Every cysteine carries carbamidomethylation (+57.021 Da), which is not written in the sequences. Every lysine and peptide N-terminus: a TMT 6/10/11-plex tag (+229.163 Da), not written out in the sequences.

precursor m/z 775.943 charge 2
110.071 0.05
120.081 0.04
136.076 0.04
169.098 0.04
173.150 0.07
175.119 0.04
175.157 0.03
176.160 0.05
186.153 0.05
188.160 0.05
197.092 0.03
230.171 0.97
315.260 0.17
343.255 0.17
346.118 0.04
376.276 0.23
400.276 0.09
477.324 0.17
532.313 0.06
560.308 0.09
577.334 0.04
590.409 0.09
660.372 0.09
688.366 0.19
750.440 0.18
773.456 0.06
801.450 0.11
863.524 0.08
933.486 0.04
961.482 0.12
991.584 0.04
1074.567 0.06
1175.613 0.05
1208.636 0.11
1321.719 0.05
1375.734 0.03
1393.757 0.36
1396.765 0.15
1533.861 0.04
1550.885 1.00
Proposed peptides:
1) LGCQICLTK (confidence 99%)
PTMs: only the fixed ones
Calculated mass: 1549.8726 Da
Cleavages seen: 8 of 8
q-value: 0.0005
Precursor neutral mass: 1549.871 Da
Residues whose order the peaks leave open: none
Ion assignments: 230.171 is intact tag, 315.260 is a1, 343.255 is b1, 346.118 is internal-GCQ, 376.276 is y1, 400.276 is b2, 477.324 is y2, 532.313 is a3, 560.308 is b3, 590.409 is y3, 660.372 is a4, 688.366 is b4, 750.440 is y4, 773.456 is a5, 801.450 is b5, 863.524 is y5, 933.486 is a6, 961.482 is b6, 991.584 is y6, 1074.567 is b7, 1175.613 is b8, 1208.636 is y8, 1550.885 is p

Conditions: The sample was obtained from Homo sapiens. Sample conditions: strain: iPSC line with NKX2-1 GFP and SFTPC tdTomato reporters; material: iPSC-derived alveolar epithelial type 2 cells; genotype: doxycycline-inducible KRAS G12D in AAVS1; extract: whole proteome; tmt mix: doxycycline vs vehicle. The digesting enzyme was trypsin. Note that the instrument was Q Exactive HF-X. Peaks come from MaxQuant's processed lists, in which most multiply charged fragments are given as 1+.